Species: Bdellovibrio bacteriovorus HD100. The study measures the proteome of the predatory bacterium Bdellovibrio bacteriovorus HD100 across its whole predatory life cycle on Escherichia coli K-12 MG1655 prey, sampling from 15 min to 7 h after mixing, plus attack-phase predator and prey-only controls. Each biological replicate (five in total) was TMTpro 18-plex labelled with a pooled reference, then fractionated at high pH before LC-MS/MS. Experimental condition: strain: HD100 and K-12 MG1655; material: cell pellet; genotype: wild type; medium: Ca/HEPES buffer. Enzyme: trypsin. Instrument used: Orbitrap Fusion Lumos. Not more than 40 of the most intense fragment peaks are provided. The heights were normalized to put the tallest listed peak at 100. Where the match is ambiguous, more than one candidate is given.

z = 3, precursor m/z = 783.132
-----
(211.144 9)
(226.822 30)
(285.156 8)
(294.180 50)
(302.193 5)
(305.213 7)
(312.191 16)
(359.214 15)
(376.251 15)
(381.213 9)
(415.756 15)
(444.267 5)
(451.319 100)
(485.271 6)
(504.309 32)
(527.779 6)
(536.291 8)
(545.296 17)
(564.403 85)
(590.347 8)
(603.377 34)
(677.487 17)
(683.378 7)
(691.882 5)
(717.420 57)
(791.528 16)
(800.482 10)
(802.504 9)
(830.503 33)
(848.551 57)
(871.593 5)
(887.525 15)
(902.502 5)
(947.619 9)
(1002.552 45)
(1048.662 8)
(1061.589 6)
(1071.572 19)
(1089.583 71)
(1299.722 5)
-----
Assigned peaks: 451.319 is y(1), 564.403 is y(2), 677.487 is y(3), 791.528 is y(4), 848.551 is y(5), 947.619 is y(6), 1048.662 is y(7), 376.251 is b(1), 504.309 is b(2), 603.377 is b(3), 717.420 is b(4), 830.503 is b(5), 887.525 is b(6), 1002.552 is b(7), 1089.583 is b(8), 1299.722 is b(10), 1071.572 is b(8)-H2O, 802.504 is a(5), 1061.589 is a(8), 211.144 is int. PL, 285.156 is int. NLG, 294.180 is int. PLT-H2O, 312.191 is int. PLT, 305.213 is cleaved tag
Interpretation: (+304.21)-AQVNLGDSPLTVGNLIK(+304.21)
How sure: near certain, 99%
Chemical formula: C92[13C]14H181N23[15N]4O31
Explained intensity: 82%
Backbone bonds with an ion: 15 of 16
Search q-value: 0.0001
Source protein: Copper-transporting ATPase copA (copA, Q6ML02)
Residues: 45-61
Protein's organism: Bdellovibrio bacteriovorus
Order not shown by the fragments: P9-L10